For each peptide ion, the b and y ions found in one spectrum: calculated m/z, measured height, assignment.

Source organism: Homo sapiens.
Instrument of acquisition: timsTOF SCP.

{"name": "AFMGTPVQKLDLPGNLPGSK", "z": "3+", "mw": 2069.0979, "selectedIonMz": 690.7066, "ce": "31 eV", "ms2": [[219.113, 75, "b2"], [234.145, 40, "y2"], [350.153, 51, "b3"], [385.214, 100, "y8 2+"], [388.219, 38, "y4"], [407.175, 70, "b4"], [501.303, 45, "y5"], [508.222, 40, "b5"], [594.808, 52, "b11 2+"], [619.859, 33, "y12 2+"], [651.350, 67, "b12 2+"], [672.367, 36, "y7"], [699.876, 21, "b13 2+"], [704.344, 14, "b7"], [733.422, 37, "y14 2+"], [769.420, 45, "y8"], [781.949, 58, "y15 2+"], [832.473, 65, "y16 2+"], [860.983, 78, "y17 2+"], [882.504, 29, "y9"], [926.503, 47, "y18 2+"], [960.497, 30, "b9"], [997.531, 22, "y10"], [1000.038, 26, "y19 2+"], [1110.615, 32, "y11"], [1188.608, 36, "b11"], [1301.692, 14, "b12"]]}

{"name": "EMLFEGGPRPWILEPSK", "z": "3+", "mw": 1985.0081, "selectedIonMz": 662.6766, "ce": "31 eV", "ms2": [[261.090, 30, "b2"], [331.198, 68, "y3"], [374.174, 48, "b3"], [460.240, 65, "y4"], [485.274, 57, "y8 2+"], [573.324, 33, "y5"], [611.851, 61, "y10 2+"], [640.362, 60, "y11 2+"], [650.285, 24, "b5"], [668.872, 81, "y12 2+"], [733.394, 100, "y13 2+"], [806.928, 38, "y14 2+"], [863.470, 62, "y15 2+"], [928.990, 47, "y16 2+"], [969.540, 15, "y8"]]}

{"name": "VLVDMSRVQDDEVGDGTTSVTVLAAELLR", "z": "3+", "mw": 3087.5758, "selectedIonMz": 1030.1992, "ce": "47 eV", "ms2": [[312.228, 55, "b3"], [427.255, 37, "b4"], [530.330, 45, "y4"], [601.367, 45, "y5"], [629.808, 70, "b11 2+"], [672.404, 97, "y6"], [694.330, 100, "b12 2+"], [772.375, 52, "b14 2+"], [785.488, 35, "y7"], [801.429, 32, "b7"], [829.888, 60, "b15 2+"], [858.399, 38, "b16 2+"], [884.556, 80, "y8"], [908.923, 59, "b17 2+"], [915.994, 81, "y18 2+"], [973.508, 62, "y19 2+"], [985.604, 33, "y9"], [1028.556, 22, "b9"], [1084.672, 43, "y10"], [1103.021, 54, "b21 2+"], [1171.704, 66, "y11"], [1266.151, 41, "y24 2+"], [1486.721, 21, "b13"]]}

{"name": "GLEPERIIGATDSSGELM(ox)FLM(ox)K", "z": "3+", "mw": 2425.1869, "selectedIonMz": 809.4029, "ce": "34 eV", "ms2": [[294.148, 36, "y2"], [300.155, 64, "b3"], [407.232, 57, "y3"], [454.764, 100, "b8 2+"], [472.235, 44, "y7 2+"], [500.746, 75, "y8 2+"], [518.793, 77, "b10 2+"], [544.262, 48, "y9 2+"], [554.301, 62, "y4"], [569.317, 45, "b11 2+"], [626.830, 63, "b12 2+"], [645.291, 51, "y11 2+"], [670.346, 64, "b13 2+"], [695.815, 77, "y12 2+"], [701.336, 36, "y5"], [713.862, 43, "b14 2+"], [759.844, 87, "y14 2+"], [795.436, 49, "b7"], [806.894, 72, "b16 2+"], [814.420, 57, "y6"], [816.386, 63, "y15 2+"], [908.520, 46, "b8"], [936.954, 50, "b18 2+"], [943.463, 50, "y7"], [965.541, 20, "b9"], [1000.484, 71, "y8"], [1036.579, 35, "b10"], [1064.027, 66, "y19 2+"], [1067.030, 50, "b20 2+"], [1087.516, 45, "y9"], [1174.548, 40, "y10"], [1252.653, 30, "b12"], [1339.685, 27, "b13"]]}

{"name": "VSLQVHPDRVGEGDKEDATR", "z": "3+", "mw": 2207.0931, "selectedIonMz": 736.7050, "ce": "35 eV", "ms2": [[347.204, 22, "y3"], [428.250, 63, "b4"], [527.319, 59, "b5"], [566.317, 58, "b10 2+"], [588.778, 52, "y11 2+"], [664.378, 32, "b6"], [666.829, 47, "y12 2+"], [719.368, 37, "y6"], [724.342, 41, "y13 2+"], [745.373, 52, "b14 2+"], [772.869, 60, "y14 2+"], [841.398, 100, "y15 2+"], [873.942, 46, "b16 2+"], [890.932, 66, "y16 2+"], [891.417, 64, "y8"], [931.456, 51, "b17 2+"], [954.962, 60, "y17 2+"]]}

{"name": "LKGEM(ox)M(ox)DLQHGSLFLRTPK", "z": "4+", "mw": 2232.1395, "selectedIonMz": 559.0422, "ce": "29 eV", "ms2": [[244.166, 51, "y2"], [299.208, 15, "b3"], [307.703, 92, "y5 2+"], [437.779, 69, "y7 2+"], [475.720, 91, "b8 2+"], [481.295, 47, "y8 2+"], [501.314, 54, "y4"], [509.806, 72, "y9 2+"], [578.335, 76, "y10 2+"], [608.278, 100, "b10 2+"], [614.398, 58, "y5"], [642.365, 65, "y11 2+"], [680.305, 64, "b12 2+"], [698.907, 15, "y12 2+"], [736.847, 63, "b13 2+"], [756.420, 55, "y13 2+"], [761.467, 67, "y6"], [829.938, 56, "y14 2+"], [837.348, 45, "b7"], [874.551, 31, "y7"], [903.456, 99, "y15 2+"], [950.432, 27, "b8"], [961.583, 21, "y8"], [1018.604, 34, "y9"], [1078.491, 41, "b9"], [1155.663, 35, "y10"]]}

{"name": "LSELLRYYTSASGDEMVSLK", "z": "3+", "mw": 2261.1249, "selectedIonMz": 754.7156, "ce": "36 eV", "ms2": [[347.229, 65, "y3"], [443.250, 56, "b4"], [446.297, 54, "y4"], [556.334, 38, "b5"], [562.269, 48, "y11 2+"], [570.308, 66, "b9 2+"], [577.338, 79, "y5"], [613.824, 65, "b10 2+"], [706.380, 90, "y6"], [712.435, 32, "b6"], [821.407, 49, "y7"], [843.404, 30, "b15 2+"], [878.429, 40, "y8"], [910.448, 72, "y16 2+"], [965.461, 49, "y9"], [966.990, 100, "y17 2+"], [1031.512, 54, "y18 2+"], [1075.028, 87, "y19 2+"], [1123.530, 42, "y11"], [1139.609, 31, "b9"], [1224.578, 56, "y12"], [1297.679, 14, "b11"], [1556.759, 53, "b14"]]}